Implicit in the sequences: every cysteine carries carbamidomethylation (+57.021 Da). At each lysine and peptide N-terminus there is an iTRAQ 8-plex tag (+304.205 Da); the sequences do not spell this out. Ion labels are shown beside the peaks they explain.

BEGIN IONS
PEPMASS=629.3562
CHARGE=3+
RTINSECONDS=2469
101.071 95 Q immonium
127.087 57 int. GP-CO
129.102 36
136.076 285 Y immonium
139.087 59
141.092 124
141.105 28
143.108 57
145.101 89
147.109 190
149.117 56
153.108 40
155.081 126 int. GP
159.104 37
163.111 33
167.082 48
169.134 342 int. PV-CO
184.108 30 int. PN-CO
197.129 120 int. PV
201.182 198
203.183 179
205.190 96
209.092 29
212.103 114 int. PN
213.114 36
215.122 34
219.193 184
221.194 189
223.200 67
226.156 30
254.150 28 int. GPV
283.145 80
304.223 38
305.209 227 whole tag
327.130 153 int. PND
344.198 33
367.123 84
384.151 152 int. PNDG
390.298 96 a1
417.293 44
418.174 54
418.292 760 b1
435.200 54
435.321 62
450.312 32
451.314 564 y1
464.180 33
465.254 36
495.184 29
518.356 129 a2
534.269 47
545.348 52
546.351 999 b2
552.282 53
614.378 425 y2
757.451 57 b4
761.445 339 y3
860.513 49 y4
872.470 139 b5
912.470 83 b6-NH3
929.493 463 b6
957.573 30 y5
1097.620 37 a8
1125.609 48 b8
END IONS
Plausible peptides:
- IQPNDGPVFYK (prob. 99%)
Chemical formula: C74[13C]14H136N20[15N]2O23 | Calculated monoisotopic mass: 1885.0559 Da | Mass error: -4.8 ppm | Share of listed intensity explained: 70% | Bond coverage: 9 of 10 | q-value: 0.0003 | Stretches of unproven order: P3-N4

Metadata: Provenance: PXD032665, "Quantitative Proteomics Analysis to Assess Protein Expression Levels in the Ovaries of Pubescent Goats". Sample from Capra hircus. Conditions of this sample: strain: Anhui white goat; material: ovary; itraq mix: prepubertal and pubertal ovaries. Protein digestion was performed with trypsin. For these measurements the instrument was Q Exactive HF.